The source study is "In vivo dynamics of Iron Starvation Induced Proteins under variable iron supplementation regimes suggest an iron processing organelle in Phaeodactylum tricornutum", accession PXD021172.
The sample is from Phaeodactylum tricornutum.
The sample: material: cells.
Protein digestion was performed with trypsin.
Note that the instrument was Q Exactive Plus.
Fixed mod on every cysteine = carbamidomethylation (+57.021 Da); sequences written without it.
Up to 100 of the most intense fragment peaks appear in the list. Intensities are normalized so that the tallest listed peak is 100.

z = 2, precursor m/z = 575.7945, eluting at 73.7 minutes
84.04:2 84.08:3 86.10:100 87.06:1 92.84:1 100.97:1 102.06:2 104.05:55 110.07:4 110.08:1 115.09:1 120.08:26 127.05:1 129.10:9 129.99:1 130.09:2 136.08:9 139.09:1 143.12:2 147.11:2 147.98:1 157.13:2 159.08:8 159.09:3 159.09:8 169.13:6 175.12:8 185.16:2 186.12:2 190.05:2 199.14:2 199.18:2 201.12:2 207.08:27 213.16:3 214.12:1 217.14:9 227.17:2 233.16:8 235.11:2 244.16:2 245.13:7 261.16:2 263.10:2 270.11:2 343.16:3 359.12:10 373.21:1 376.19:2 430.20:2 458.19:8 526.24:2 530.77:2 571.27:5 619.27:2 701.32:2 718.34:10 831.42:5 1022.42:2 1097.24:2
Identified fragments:
m/z 207.08: y2 +MG
m/z 261.16: b2 +FI
m/z 376.19: b3 +D
m/z 619.27: b5 +EN
m/z 718.34: b6 +V
m/z 831.42: b7 +I
m/z 233.16: a2
m/z 185.16: internal VI-CO
m/z 186.12: internal NV-CO
m/z 199.18: internal IL-CO
m/z 213.16: internal VI
m/z 214.12: internal NV
m/z 217.14: internal LM-CO
m/z 227.17: internal IL
m/z 245.13: internal LM
m/z 343.16: internal ENV
m/z 359.12: internal DEN
m/z 458.19: internal DENV
m/z 84.04: E-H2O immonium
m/z 86.10: L/I immonium
m/z 87.06: N immonium
m/z 102.06: E immonium
m/z 104.05: M immonium
m/z 120.08: F immonium
Putative IDs:
- FIDENVILMG, probability 99%
Theoretical neutral mass: 1149.5740 Da; Share of listed intensity explained: 73%; Bond coverage: 6 of 9; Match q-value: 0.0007; Protein match: Cytochrome b-c1 complex subunit Rieske, mitochondrial (PTTT1_LOCUS38781, A0A8J9TBG7)